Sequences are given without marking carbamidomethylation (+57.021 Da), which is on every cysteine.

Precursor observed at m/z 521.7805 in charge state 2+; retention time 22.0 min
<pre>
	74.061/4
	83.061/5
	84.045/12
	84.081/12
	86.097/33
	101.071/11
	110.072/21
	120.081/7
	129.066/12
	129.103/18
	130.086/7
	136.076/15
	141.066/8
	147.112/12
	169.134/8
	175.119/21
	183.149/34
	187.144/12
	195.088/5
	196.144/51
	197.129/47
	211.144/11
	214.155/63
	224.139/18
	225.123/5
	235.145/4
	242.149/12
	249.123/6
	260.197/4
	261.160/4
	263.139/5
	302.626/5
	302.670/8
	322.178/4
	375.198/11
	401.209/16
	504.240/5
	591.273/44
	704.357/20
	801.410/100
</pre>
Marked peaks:
| m/z | ion |
|---|---|
| 175.119 | y1 |
| 375.198 | y3 |
| 504.240 | y4 |
| 591.273 | y5 |
| 704.357 | y6 |
| 801.410 | y7 |
| 401.209 | y7++ |
| 242.149 | b2 |
| 224.139 | b2-H2O |
| 225.123 | b2-NH3 |
| 322.178 | b3-NH3 |
| 101.071 | a1 |
| 214.155 | a2 |
| 183.149 | internal-LP-CO |
| 211.144 | internal-LP |
| 84.045 | immonium E-H2O |
| 86.097 | immonium L/I |
Candidates, best first:
* QLPLSEAER (confidence 99%)
Modified residues: none
Formula: C44H75N13O16
Monoisotopic mass: 1041.5455 Da
Error: +0.9 ppm
Explained intensity: 60%
Backbone bonds with an ion: 6 of 8
Source protein: Expressed conserved protein (EmuJ_000858600, A0A068YFK9)
Residues: 369-377
Precursor neutral mass: 1041.546 Da

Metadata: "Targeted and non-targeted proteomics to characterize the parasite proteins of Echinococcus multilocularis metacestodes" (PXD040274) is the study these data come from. The sample comes from Echinococcus multilocularis. enzyme=trypsin. Fragmentation method: HCD.